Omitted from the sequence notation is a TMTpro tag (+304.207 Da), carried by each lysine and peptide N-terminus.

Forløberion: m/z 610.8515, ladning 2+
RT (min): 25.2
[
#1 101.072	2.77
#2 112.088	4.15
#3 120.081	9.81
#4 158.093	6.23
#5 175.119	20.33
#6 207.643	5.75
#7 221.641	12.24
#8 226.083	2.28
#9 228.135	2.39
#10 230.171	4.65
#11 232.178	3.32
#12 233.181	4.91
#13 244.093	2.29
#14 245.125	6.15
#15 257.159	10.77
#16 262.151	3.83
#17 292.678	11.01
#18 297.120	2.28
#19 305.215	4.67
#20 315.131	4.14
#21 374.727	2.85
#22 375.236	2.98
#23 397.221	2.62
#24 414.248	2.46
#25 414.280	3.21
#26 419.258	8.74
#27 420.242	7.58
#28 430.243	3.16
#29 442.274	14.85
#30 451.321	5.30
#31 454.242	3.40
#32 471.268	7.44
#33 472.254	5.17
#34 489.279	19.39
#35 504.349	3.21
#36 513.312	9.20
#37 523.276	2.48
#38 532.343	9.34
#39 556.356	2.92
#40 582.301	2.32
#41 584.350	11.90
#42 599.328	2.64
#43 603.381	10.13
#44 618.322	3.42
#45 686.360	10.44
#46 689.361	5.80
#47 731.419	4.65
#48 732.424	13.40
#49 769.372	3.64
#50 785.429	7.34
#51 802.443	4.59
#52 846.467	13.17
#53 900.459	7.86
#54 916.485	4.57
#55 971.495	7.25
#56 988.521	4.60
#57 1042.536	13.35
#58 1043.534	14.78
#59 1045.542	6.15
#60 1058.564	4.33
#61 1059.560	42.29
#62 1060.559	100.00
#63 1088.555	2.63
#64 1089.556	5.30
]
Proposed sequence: NLAENISR
Assignment confidence: very high, 99%
Modified residues: only the fixed ones
Formula: C45[13C]7H90N14[15N]2O17
Calculated mass: 1219.6845 Da
Precursor error: +3.2 ppm
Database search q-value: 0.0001
Measured neutral mass: 1219.688 Da
Order not shown by the fragments: none
Assignments: 175.12 y(1), 489.28 y(4), 732.42 b(4), 846.47 b(5), 603.38 b(3), 532.34 b(2), 419.26 b(1), 471.27 y(4)-H2O, 158.09 y(1)-NH3, 245.13 y(2)-NH3, 689.36 y(6), 472.25 y(4)-NH3, 305.22 tag ion, 802.44 y(7), 112.09 R-NH3 immonium, 315.13 int. AEN, 262.15 y(2), 618.32 y(5), 504.35 a(2), 375.24 y(3), 297.12 int. AEN-H2O
Probably co-isolated: HAAFQADVSQGPAAR, 3+, precursor 610.66. Ions: 414.25 y(4), 513.31 b(2), 584.35 b(3), 599.33 y(6), 686.36 y(7), 731.42 b(4), 785.43 y(8), 900.46 y(9), 971.50 y(10), 1045.54 b(7)

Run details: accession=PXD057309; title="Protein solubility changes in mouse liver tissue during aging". Origin (species): Mus musculus. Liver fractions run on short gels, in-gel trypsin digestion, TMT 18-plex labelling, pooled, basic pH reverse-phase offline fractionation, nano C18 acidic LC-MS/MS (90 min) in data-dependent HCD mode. Experimental condition: run type: fraction series; material: liver; fraction: 31. Proteolysis was carried out with trypsin. Instrument: Orbitrap Exploris 480 (fragmentation by HCD).